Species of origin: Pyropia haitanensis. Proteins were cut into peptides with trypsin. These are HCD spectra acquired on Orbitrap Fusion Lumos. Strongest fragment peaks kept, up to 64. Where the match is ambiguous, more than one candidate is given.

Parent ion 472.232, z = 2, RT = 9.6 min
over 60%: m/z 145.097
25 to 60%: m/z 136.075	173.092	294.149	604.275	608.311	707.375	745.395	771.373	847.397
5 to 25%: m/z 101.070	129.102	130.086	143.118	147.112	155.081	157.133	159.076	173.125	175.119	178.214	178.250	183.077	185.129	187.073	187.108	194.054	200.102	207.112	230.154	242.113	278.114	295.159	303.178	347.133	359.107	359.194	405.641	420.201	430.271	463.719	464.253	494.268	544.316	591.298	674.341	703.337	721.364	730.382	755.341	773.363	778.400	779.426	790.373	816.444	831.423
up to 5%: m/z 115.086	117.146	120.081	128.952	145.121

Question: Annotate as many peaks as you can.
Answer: y1 = 147.112, y2 = 294.149, y4 = 494.268, y5 = 608.311, y6 = 771.373, b2 = 173.092, y1-H2O = 129.102, y1-NH3 = 130.086, y4-CH4SO = 430.271, y6-CH4SO = 707.375, b2-H2O = 155.081, a2 = 145.097, p-NH3++ = 463.719, imm Y = 136.075

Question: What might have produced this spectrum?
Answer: TAYNSIM[+15.9949]K [secure]

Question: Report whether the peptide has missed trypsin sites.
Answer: No.

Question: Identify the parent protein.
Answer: Uncharacterized protein (I4F81_003583, A0ACC3BU08, Pyropia yezoensis), residues 548 to 555 (shared; other genes: 4).

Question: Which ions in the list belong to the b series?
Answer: b2.

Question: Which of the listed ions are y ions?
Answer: y1, y2, y4, y5 and y6.